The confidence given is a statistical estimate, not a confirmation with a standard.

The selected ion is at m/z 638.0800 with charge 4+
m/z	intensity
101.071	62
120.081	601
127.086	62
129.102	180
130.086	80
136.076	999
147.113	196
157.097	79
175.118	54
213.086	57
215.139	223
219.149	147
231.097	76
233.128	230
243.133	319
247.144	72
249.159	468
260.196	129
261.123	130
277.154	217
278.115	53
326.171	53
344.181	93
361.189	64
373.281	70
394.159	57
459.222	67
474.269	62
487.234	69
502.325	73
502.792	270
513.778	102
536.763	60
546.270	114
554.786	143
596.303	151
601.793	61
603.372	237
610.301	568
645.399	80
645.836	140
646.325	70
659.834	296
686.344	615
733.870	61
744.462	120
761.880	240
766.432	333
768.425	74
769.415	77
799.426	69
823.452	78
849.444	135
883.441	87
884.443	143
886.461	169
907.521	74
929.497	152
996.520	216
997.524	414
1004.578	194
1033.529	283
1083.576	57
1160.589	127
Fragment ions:
immonium Q	101.07
immonium F	120.08
y1-18	129.10
y1-17	130.09
immonium Y	136.08
y1	147.11
internal TE-18	213.09
internal LT	215.14
a2	219.15
internal TE	231.10
internal PY-28	233.13
internal EI	243.13
b2	247.14
y2	260.20
internal PY	261.12
internal TEI-18	326.17
internal TEI	344.18
b3	361.19
y3	373.28
internal YTE	394.16
b4	474.27
y4	502.33
y8^2+	513.78
b9^2+	546.27
b10-17^2+	601.79
y5	603.37
b10^2+	610.30
b11^2+	659.83
b13^2+	761.88
y6	766.43
b7	849.44
y7	929.50
y9	1083.58
Candidates:
- FVNLTHHNQQVFGPYYTEILK isolated at M+1, 90%
Elemental formula: C120H174N30O32; Explained intensity: 57%; Backbone bonds with an ion: 16 of 20; Protein match: T-complex protein 11 homolog (TCP11, Q8WWU5); Organism: Homo sapiens; Measured neutral mass: 2548.291 Da (M+1 peak); Stretches of unproven order: F1-V2, T5-H7, N8-Q9

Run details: organism=Homo sapiens. Proteins were subjected to digestion with trypsin. Fragmentation = HCD.